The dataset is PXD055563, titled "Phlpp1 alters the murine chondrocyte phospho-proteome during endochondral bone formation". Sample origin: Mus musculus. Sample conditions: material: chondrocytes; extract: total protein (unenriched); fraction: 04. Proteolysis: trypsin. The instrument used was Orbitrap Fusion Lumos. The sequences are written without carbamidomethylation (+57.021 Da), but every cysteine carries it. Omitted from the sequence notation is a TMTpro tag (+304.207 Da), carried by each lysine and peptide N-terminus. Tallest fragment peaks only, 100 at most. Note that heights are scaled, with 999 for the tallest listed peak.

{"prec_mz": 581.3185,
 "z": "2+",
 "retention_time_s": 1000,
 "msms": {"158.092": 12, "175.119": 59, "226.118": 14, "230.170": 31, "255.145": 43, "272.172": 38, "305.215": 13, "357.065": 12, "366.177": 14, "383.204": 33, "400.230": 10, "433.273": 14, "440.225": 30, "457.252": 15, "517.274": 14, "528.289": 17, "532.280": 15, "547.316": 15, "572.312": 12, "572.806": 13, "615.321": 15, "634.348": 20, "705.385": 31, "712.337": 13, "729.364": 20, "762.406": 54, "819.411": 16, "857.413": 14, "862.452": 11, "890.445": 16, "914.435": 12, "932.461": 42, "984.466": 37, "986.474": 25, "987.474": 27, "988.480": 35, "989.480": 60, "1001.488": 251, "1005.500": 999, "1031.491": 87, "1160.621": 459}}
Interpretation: QNSAGPQR
Confidence in the match: very likely
Molecular formula: C41[13C]7H81N15[15N]2O16 | Theoretical neutral mass: 1160.6223 Da | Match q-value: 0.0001 | Taxon: Mus musculus | Precursor neutral mass: 1160.622 Da | Order not shown by the fragments: P6-Q7
Annotated peaks:
mz,ion
175.119,y1
400.230,y3
457.252,y4
528.289,y5
615.321,y6
729.364,y7
433.273,b1
547.316,b2
634.348,b3
705.385,b4
762.406,b5
158.092,y1-NH3
383.204,y3-NH3
440.225,y4-NH3
712.337,y7-NH3
572.312,precursor-H2O++
572.806,precursor-NH3++
305.215,whole tag